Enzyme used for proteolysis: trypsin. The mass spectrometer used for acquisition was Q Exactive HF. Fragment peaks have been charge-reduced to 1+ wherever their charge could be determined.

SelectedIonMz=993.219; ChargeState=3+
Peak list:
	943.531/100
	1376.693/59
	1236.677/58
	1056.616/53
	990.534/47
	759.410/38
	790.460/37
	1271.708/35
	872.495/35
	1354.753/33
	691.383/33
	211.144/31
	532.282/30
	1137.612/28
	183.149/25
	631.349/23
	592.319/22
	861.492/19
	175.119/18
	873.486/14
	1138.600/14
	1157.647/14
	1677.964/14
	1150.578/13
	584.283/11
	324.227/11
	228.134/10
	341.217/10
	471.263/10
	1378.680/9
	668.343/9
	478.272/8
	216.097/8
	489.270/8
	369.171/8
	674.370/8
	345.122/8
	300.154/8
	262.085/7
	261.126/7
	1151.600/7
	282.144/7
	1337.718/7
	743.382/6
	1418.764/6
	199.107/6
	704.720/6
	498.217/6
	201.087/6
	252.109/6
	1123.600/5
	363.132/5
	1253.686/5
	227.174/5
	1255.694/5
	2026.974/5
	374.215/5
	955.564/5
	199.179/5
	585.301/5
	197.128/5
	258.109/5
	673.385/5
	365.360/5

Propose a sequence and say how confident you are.
LNIHNVVAEFVPLIM[+15.9949]NTIAIQVSAQAR
Certainty: firm, 99%
Could also be: nothing close

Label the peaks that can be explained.
y1 at 175.119, int. PL-28 at 183.149, int. VP at 197.128, int. LI-28 at 199.179, int. AE at 201.087, int. PL at 211.144, int. NT at 216.097, int. LI at 227.174, b2 at 228.134, int. HN at 252.109, int. IM[+15.9949] at 261.126, int. M[+15.9949]N at 262.085, int. VAE-18 at 282.144, int. VAE at 300.154, int. PLI at 324.227, b3 at 341.217, int. M[+15.9949]NT-18 at 345.122, int. M[+15.9949]NT at 363.132, y3 at 374.215, int. PLIM[+15.9949] at 471.263, b4 at 478.272, y5 at 532.282, b5 at 592.319, y6 at 631.349, b6-18 at 673.385, b6-17 at 674.370, b6 at 691.383, y7 at 759.410, b7 at 790.460, b8 at 861.492, y8 at 872.495, y9 at 943.531, b9 at 990.534, y10 at 1056.616, b10 at 1137.612, y11 at 1157.647, b11 at 1236.677, y12-18 at 1253.686, y12 at 1271.708, y13 at 1418.764, y16-64 at 1677.964

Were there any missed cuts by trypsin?
Zero missed sites.

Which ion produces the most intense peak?
The identity of the m/z 943.531 peak is y9: the last 9 residues (AIQVSAQAR), charge 1+.

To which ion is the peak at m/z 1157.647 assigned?
m/z 1157.647 corresponds to y11, i.e. the last 11 residues (TIAIQVSAQAR), charge 1+.